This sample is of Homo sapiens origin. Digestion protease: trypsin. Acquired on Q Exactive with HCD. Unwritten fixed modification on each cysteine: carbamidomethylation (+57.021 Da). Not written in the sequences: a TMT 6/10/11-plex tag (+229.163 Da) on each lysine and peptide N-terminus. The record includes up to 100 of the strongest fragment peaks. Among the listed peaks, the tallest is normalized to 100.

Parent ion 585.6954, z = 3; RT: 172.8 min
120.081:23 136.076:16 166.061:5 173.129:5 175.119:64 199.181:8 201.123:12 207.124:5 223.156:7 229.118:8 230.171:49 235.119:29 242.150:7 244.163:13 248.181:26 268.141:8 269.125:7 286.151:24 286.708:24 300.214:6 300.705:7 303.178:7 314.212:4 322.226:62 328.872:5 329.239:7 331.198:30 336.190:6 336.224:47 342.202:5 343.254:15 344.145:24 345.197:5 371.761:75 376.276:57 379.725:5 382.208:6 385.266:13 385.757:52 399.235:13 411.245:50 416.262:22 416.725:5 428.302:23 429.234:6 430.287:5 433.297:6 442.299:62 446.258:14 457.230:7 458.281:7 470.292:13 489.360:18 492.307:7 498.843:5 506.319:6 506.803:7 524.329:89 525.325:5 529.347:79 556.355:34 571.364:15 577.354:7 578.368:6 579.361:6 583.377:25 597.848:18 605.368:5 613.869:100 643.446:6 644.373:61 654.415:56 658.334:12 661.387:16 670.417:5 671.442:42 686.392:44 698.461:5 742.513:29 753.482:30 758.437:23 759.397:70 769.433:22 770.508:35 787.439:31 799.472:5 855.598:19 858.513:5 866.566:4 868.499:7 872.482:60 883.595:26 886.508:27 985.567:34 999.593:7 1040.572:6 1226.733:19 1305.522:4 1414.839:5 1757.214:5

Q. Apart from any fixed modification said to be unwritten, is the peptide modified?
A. The answer is no.

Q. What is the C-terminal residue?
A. Residue: arginine (R).

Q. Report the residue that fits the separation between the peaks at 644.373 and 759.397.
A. Taking the difference yields 115.024, in agreement with aspartate (D), residue mass 115.027.

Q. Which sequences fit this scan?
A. RTIAVLLDDILQR
ID confidence: very strong, 99%
Other candidates: nothing close

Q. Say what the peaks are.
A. 175.119 [y1]; 303.178 [y2]; 416.262 [y3]; 529.347 [y4]; 644.373 [y5]; 759.397 [y6]; 872.482 [y7]; 985.567 [y8]; 244.163 [b2++]; 300.705 [b3++]; 671.442 [b4]; 336.224 [b4++]; 770.508 [b5]; 385.757 [b5++]; 883.595 [b6]; 442.299 [b6++]; 498.843 [b7++]; 556.355 [b8++]; 1226.733 [b9]; 613.869 [b9++]; 670.417 [b10++]; 286.151 [y2-NH3]; 399.235 [y3-NH3]; 470.292 [b2-NH3]; 583.377 [b3-NH3]; 654.415 [b4-NH3]; 753.482 [b5-NH3]; 866.566 [b6-NH3]; 433.297 [b6-H2O++]; 643.446 [a4]; 742.513 [a5]; 855.598 [a6]; 201.123 [internal LD-CO]; 229.118 [internal LD]; 242.150 [internal LQ]; 342.202 [internal LLD]; 344.145 [internal LDD]; 457.230 [internal LLDD]; 230.171 [cleaved tag]

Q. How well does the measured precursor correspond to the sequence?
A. Theory gives m/z 585.6945; the error is then +1.5 ppm.

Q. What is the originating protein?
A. Coiled-coil domain-containing protein 126 (CCDC126, Q96EE4), residues 84 to 96.

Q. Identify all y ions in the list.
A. y1, y2, y3, y4, y5, y6, y7 and y8.